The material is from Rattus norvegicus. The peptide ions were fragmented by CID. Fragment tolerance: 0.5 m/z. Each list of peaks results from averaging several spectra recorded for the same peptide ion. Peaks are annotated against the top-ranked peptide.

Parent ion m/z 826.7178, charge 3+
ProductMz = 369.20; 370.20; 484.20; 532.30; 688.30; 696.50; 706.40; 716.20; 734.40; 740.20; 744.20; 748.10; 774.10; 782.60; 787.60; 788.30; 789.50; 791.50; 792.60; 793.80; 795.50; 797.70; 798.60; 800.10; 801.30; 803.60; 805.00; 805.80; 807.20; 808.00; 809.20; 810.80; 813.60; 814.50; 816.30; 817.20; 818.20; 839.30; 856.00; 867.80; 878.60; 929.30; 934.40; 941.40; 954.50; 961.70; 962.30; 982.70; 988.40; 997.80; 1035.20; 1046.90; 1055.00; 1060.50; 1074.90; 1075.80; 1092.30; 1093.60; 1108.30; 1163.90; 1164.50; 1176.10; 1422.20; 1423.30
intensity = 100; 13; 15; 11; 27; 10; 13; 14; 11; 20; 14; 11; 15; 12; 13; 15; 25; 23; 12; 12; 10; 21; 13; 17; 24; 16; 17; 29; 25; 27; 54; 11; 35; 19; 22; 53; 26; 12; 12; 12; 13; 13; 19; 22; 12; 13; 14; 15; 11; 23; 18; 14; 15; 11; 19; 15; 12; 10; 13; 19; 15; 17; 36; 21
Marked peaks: [(369.20, "y3"), (370.20, "y3 13C"), (484.20, "y4"), (716.20, "b5"), (740.20, "b12^2"), (744.20, "y6"), (801.30, "y7"), (816.30, "y15^2"), (839.30, "b14^2"), (867.80, "b15^2"), (941.40, "b16^2"), (962.30, "b7"), (997.80, "b17^2")]
Candidate peptides:
#1 FM(ox)EYEMDLTFVGVVGM(ox)LDPPR, 0.60
#2 FMEYEM(ox)DLTFVGVVGM(ox)LDPPR, 0.40
From protein: Sarcoplasmic/endoplasmic reticulum calcium ATPase 1 (Atp2a1, Q64578)
Residues: 584-604